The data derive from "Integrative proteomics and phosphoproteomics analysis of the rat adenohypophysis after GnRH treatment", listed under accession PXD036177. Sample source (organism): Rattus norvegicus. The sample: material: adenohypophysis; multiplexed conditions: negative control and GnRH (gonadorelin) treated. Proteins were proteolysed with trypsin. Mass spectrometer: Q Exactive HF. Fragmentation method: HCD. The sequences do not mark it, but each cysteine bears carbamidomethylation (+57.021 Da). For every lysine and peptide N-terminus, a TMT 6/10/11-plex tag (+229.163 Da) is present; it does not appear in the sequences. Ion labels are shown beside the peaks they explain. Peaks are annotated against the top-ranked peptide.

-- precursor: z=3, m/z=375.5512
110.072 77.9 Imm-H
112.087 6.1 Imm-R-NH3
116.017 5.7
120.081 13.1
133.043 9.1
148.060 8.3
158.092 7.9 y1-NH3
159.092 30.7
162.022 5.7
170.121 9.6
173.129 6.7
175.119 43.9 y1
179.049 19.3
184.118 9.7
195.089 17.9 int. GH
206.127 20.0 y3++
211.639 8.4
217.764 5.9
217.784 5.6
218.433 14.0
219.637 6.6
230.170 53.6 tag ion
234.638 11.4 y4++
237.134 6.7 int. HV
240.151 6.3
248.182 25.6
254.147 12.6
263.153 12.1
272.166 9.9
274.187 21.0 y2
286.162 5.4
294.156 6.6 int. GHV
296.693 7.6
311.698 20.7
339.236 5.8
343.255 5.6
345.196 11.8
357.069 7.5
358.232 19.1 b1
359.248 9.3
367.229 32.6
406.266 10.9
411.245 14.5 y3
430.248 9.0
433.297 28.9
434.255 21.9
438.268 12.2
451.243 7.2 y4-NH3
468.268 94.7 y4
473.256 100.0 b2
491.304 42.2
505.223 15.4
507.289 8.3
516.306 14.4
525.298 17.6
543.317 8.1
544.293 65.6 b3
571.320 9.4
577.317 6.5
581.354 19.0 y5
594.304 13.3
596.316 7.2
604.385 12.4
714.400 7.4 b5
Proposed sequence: QDALGHVR
Confidence in the match: almost certain, 99%
Precursor error: +1.5 ppm
Share of listed intensity explained: 51%
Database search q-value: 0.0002
Protein match: 1-acylglycerol-3-phosphate O-acyltransferase 5 (Agpat5, A0ABK0M2Y8)
Residues whose order the peaks leave open: none